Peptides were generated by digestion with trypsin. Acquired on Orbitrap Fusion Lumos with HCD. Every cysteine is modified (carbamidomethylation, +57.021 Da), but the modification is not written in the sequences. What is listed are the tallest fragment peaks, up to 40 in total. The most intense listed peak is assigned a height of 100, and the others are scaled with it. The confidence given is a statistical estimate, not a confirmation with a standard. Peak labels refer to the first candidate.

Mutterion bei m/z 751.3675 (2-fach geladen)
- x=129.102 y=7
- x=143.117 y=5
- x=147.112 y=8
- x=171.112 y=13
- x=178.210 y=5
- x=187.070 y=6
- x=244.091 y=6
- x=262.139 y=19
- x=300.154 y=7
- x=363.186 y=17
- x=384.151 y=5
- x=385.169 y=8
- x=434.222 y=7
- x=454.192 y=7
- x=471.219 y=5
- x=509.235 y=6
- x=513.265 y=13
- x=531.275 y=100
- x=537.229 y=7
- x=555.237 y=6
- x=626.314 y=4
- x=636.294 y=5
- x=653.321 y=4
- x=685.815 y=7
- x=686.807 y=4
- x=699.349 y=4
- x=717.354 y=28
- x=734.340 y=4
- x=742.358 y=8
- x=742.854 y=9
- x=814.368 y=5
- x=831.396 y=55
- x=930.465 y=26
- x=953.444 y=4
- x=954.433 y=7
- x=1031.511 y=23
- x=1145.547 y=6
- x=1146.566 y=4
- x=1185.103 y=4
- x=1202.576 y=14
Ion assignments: {"129.102": "y1-H2O", "143.117": "a2", "147.112": "y1", "171.112": "b2", "187.070": "int GE", "244.091": "int GEG", "262.139": "y2", "300.154": "b3", "363.186": "y3", "385.169": "int PATD", "434.222": "y4", "454.192": "b5-NH3", "471.219": "b5", "513.265": "y5-H2O", "531.275": "y5", "555.237": "b6-NH3", "653.321": "b7-H2O", "685.815": "y13-H2O^2", "699.349": "y6-H2O", "717.354": "y6", "742.358": "prec-H2O^2", "742.854": "prec-NH3^2", "814.368": "y7-NH3", "831.396": "y7", "930.465": "y8", "953.444": "b9-H2O", "954.433": "b9-NH3", "1031.511": "y9", "1145.547": "y10", "1202.576": "y11"}
Potential peptides: {"LGEGNTVNWPATDK": "almost certain"}
Modifications: none
Molecular formula: C65H100N18O23
Mass error: -0.3 ppm
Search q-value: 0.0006
Measured neutral mass: 1500.720 Da
Specificity: one end was not made by the enzyme
Residues whose order the peaks leave open: L1-G2